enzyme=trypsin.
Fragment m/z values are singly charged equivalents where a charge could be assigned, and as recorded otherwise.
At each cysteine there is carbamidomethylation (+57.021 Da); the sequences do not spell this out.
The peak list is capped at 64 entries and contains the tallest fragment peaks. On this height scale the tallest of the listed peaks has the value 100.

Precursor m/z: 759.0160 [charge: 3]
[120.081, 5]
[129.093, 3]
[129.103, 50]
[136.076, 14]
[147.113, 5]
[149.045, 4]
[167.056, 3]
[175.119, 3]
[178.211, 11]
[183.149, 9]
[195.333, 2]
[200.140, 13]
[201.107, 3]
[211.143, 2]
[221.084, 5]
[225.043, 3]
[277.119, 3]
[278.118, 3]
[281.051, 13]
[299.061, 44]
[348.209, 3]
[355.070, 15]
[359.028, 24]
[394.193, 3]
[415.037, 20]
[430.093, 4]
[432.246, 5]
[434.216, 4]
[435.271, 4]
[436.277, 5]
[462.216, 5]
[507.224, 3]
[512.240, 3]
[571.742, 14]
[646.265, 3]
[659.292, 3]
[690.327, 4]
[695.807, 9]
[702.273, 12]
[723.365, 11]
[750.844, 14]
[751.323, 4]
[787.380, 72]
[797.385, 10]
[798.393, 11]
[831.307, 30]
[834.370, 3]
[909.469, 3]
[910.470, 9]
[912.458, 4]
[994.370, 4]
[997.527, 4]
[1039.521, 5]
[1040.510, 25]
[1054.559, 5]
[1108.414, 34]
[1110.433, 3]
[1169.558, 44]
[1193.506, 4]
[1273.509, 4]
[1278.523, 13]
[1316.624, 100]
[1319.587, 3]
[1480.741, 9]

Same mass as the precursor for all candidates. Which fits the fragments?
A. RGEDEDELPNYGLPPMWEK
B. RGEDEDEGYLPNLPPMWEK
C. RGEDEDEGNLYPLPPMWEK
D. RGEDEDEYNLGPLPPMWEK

D, sequence RGEDEDEYNLGPLPPMWEK. Matched b and y ions by option: 6 for A, 6 for B, 8 for C and 11 for D.

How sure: very strong
Marked peaks: 129.10 -> y1-H2O, 136.08 -> imm Y, 147.11 -> y1, 394.19 -> y6^2+, 690.33 -> y5, 702.27 -> b6, 787.38 -> y6, 831.31 -> b7, 994.37 -> b8, 997.53 -> y8, 1054.56 -> y9, 1108.41 -> b9, 1278.52 -> b11